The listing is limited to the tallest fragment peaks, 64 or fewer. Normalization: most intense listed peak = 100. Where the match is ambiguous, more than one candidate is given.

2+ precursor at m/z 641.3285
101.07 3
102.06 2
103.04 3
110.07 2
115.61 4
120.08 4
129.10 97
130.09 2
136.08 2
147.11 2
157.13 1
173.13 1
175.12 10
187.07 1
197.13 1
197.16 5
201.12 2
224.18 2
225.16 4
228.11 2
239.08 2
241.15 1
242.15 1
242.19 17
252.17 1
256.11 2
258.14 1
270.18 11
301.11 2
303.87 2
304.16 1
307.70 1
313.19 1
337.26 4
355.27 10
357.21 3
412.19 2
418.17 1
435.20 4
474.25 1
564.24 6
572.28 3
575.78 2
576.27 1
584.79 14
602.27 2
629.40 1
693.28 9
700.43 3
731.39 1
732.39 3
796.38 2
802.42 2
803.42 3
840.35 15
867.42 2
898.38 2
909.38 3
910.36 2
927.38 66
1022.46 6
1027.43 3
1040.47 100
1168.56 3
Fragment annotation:
175.12 → y_1 +R
304.16 → y_2 +E
435.20 → y_3 +M
564.24 → y_4 +E
693.28 → y_5 +E
840.35 → y_6 +F
927.38 → y_7 +S
1040.47 → y_8 +L
1168.56 → y_9 +K
584.79 → y_9++
242.19 → b_2 +LK
355.27 → b_3 +L
418.17 → y_3-NH3
909.38 → y_7-H2O
910.36 → y_7-NH3
1022.46 → y_8-H2O
575.78 → y_9-H2O++
576.27 → y_9-NH3++
224.18 → b_2-H2O
225.16 → b_2-NH3
337.26 → b_3-H2O
173.13 → internal LS-CO
201.12 → internal LS
102.06 → E immonium
120.08 → F immonium
Proposed sequence: LKLSFEEMER, 0.99
Mods: none
Calculated mass: 1280.6435 Da
Share of listed intensity explained: 61%
Source protein: Nexilin (NEXN, Q0ZGT2)
Precursor neutral mass: 1280.642 Da
Residues the ladder does not order: none

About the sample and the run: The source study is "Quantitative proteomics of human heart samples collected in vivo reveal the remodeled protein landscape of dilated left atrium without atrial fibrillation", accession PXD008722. Source species: Homo sapiens. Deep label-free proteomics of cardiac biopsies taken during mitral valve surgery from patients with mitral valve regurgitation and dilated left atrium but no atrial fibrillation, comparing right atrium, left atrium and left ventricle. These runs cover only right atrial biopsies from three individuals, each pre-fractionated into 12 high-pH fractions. Sample conditions: material: right atrium biopsy; clinical group: mitral valve regurgitation; fraction: 2. The protein sample was treated with trypsin for digestion. Mass spectrometer: Q Exactive. Fragmentation method: HCD.